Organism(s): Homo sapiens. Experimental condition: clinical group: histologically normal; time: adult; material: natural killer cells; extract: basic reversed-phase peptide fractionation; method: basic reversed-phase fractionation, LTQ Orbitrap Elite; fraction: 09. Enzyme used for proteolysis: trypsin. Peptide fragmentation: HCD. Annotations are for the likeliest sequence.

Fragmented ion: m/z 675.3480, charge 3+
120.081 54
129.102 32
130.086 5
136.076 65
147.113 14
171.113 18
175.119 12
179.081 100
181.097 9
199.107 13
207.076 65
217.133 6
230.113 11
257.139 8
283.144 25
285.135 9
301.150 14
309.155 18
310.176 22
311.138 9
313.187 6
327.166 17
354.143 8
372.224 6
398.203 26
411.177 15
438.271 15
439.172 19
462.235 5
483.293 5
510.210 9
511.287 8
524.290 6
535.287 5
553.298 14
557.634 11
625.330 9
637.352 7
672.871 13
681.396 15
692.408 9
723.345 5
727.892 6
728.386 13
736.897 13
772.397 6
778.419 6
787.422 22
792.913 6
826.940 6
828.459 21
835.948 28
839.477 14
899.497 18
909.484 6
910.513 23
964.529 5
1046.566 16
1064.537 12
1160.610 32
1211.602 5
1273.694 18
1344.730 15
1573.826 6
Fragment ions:
120.08 → imm F
129.10 → y1-18
130.09 → y1-17
136.08 → imm Y
147.11 → y1
171.11 → internal PT-28
179.08 → a1
181.10 → internal PT-18
199.11 → internal PT
207.08 → b1
230.11 → internal TQ
301.15 → internal TQA
309.16 → internal PTQ-18
310.18 → y2
313.19 → internal QAL
327.17 → internal PTQ
354.14 → b2
372.22 → internal KDK
398.20 → internal PTQA
438.27 → y3
462.24 → internal AFKD
511.29 → internal PTQAL
535.29 → y4-18
553.30 → y4
557.63 → y14^3+
625.33 → internal PTQALN
637.35 → y10^2+
672.87 → y11^2+
681.40 → y5
727.89 → y12-18^2+
728.39 → y12-17^2+
736.90 → y12^2+
778.42 → y13-18^2+
787.42 → y13^2+
826.94 → y14-18^2+
828.46 → y6
835.95 → y14^2+
899.50 → y7
909.48 → y15^2+
1046.57 → y8
1160.61 → y9
1273.69 → y10
1344.73 → y11
1573.83 → y13
Shortlist: {"(carb)-YFPTQALNFAFKDKYK": "99%"}
Modified residues: carbamylation on the N-terminus | Elemental formula: C98H138N22O25 | Monoisotopic mass: 2023.0203 Da | Matched intensity: 80% | Bonds covered: 15 of 15 | Order not fixed by the main ion series: none